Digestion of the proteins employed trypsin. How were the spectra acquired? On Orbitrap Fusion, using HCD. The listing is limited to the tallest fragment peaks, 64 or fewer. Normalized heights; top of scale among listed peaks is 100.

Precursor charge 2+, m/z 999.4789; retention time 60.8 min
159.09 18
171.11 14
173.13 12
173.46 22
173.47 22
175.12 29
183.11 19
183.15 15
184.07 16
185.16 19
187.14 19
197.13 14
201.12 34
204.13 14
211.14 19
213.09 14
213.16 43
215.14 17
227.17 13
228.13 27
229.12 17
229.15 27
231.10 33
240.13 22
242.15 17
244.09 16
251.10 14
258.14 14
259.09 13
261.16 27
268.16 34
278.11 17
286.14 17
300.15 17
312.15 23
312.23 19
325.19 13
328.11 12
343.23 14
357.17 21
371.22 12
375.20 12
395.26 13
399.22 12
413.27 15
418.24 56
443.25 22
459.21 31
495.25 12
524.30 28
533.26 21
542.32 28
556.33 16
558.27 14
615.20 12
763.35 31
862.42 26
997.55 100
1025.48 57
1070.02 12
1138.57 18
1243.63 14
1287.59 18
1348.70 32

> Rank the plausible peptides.
- EEYNNPLIYVTEN(+0.98)GVSR (99%)

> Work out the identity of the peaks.
| m/z | ion |
|---|---|
| 1025.48 | y9 |
| 418.24 | y4 |
| 231.10 | a2 |
| 1348.70 | y12 |
| 763.35 | y7 |
| 175.12 | y1 |
| 862.42 | y8 |
| 533.26 | y5 |
| 1138.57 | y10 |
| 259.09 | b2 |
| 325.19 | int NPL |